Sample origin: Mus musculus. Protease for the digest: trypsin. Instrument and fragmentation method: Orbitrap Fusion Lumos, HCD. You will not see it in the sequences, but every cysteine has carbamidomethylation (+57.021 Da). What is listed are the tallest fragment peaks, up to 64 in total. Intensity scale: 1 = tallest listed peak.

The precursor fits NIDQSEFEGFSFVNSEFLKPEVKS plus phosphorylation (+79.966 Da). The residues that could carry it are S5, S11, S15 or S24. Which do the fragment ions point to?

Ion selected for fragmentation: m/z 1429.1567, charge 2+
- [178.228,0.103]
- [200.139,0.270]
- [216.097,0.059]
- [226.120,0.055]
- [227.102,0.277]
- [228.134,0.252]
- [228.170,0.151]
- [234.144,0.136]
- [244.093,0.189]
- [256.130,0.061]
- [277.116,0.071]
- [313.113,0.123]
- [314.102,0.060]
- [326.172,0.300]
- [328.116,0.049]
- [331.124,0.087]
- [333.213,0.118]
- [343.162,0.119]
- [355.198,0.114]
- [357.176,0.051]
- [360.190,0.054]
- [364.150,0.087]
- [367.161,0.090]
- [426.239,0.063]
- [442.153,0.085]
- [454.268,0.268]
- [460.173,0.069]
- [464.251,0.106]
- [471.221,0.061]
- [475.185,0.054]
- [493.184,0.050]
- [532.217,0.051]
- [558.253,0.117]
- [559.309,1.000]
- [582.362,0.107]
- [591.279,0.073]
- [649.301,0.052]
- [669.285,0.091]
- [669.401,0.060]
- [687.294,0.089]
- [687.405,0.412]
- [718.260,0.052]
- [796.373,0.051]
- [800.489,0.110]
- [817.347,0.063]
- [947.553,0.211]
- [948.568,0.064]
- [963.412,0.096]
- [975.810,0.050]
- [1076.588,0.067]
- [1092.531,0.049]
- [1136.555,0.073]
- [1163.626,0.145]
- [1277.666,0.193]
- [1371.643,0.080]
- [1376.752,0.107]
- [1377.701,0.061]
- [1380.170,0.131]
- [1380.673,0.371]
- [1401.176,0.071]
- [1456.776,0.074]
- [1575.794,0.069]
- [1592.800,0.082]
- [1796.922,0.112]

The ions y10 at 1163.626, y11 at 1277.666 and y12 at 1376.752 fit S11 and not S15. Ion evidence (b5 at 558.253, b6 at 687.294 and b8 at 963.412) fits S11, not S5. Modification at S11 explains y5 at 559.309, y6 at 687.405 and y8 at 947.553; modification at S24 does not. The modification is assigned to S11: NIDQSEFEGFS(+79.97)FVNSEFLKPEVKS.

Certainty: very strong, 99%
Fragment matches: y2 at 234.144, y3 at 333.213, y5 at 559.309, y6 at 687.405, y7 at 800.489, y8 at 947.553, y9 at 1076.588, y10 at 1163.626, y11 at 1277.666, y12 at 1376.752, b2 at 228.134, b3 at 343.162, b4 at 471.221, b5 at 558.253, b6 at 687.294, b8 at 963.412, y6-H2O at 669.401, y16-H3PO4 at 1796.922, b6-H2O at 669.285, b7-NH3 at 817.347, a2 at 200.139, parent-H3PO4^2 at 1380.170, internal QS at 216.097, internal PE at 227.102, internal VK at 228.170, internal DQ at 244.093, internal EF at 277.116, internal DQS-H2O at 313.113, internal PEV at 326.172, internal DQS at 331.124, internal KPE at 355.198, internal IDQ at 357.176, internal SEF at 364.150, internal KPEV at 454.268, parent-H3PO4^2 M+1 at 1380.673